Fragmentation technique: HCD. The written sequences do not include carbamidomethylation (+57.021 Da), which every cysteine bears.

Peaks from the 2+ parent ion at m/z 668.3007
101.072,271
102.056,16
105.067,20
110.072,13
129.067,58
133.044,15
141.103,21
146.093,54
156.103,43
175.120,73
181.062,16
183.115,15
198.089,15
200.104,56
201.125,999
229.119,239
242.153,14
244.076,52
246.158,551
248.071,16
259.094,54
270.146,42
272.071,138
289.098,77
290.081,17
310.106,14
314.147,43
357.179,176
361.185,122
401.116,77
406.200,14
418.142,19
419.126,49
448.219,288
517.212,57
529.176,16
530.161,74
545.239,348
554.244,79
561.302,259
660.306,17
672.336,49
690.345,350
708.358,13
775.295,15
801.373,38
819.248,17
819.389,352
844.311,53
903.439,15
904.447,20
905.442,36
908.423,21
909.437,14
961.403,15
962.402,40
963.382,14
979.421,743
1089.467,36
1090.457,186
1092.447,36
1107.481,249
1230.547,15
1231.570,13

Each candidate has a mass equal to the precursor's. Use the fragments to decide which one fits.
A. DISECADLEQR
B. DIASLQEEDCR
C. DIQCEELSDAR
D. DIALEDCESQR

Candidate C, DIQCEELSDAR.

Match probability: 99%
Peak assignments:
Imm-Q: 101.072
Imm-E: 102.056
Imm-C(cam): 133.044
y1: 175.120
a2: 201.125
b2: 229.119
int. IQ: 242.153
y2: 246.158
int. EE: 259.094
int. CE-H2O: 272.071
int. QC: 289.098
int. CE: 290.081
b3: 357.179
y3: 361.185
int. CEE-H2O: 401.116
int. QCE: 418.142
int. CEE: 419.126
y4: 448.219
b4: 517.212
y9-H2O++: 545.239
y9++: 554.244
y5: 561.302
y6-H2O: 672.336
y6: 690.345
b6: 775.295
y7-H2O: 801.373
y7: 819.389
y8-H2O: 961.403
y8-NH3: 962.402
y8: 979.421
y9-H2O: 1089.467
y9: 1107.481